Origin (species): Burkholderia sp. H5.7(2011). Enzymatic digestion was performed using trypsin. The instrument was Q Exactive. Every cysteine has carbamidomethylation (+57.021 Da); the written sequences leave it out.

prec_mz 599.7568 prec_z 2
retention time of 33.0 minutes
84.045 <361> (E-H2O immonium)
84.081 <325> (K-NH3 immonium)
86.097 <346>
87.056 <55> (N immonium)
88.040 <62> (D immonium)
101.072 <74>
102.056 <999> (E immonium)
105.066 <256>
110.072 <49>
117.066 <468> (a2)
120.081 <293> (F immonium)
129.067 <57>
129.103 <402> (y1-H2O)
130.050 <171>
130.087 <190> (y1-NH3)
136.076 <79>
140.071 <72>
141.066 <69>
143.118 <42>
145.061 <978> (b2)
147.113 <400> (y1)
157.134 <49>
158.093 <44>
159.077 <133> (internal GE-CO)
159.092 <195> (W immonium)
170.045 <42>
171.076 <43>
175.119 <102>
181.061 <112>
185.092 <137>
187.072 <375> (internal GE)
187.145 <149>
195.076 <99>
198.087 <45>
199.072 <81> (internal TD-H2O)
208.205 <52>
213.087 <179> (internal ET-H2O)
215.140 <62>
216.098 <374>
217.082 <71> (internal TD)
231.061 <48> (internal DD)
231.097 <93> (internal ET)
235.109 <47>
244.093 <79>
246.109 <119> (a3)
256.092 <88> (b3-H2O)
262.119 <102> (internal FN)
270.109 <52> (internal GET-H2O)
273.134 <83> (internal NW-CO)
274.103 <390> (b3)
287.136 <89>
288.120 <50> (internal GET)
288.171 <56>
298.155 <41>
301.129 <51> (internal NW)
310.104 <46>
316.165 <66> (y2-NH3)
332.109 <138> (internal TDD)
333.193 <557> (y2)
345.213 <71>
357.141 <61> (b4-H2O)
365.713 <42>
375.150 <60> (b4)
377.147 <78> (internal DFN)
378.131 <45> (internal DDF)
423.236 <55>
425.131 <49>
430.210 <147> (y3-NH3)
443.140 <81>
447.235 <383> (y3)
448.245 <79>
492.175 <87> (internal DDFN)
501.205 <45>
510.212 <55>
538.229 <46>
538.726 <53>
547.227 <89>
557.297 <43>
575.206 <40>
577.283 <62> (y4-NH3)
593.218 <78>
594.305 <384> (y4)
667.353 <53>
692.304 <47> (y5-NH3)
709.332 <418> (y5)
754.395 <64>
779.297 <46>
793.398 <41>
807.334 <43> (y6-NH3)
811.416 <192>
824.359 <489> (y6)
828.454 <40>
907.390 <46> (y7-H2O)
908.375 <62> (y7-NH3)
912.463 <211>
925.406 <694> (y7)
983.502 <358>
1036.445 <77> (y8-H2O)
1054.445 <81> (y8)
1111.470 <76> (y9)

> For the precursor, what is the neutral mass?
In daltons, 1197.499, from (m/z − 1.00728) × 2.

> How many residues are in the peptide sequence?
10 residues in total.

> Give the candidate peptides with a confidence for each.
1. SGETDDFNWK, very high

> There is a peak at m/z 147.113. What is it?
What appears at m/z 147.113 is y1, namely the last residue (K), charge 1+.

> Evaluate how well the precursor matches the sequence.
That is an error of +4.3 ppm, since the calculated m/z is 599.7542.

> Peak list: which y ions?
y1, y2, y3, y4, y5, y6, y7, y8 and y9.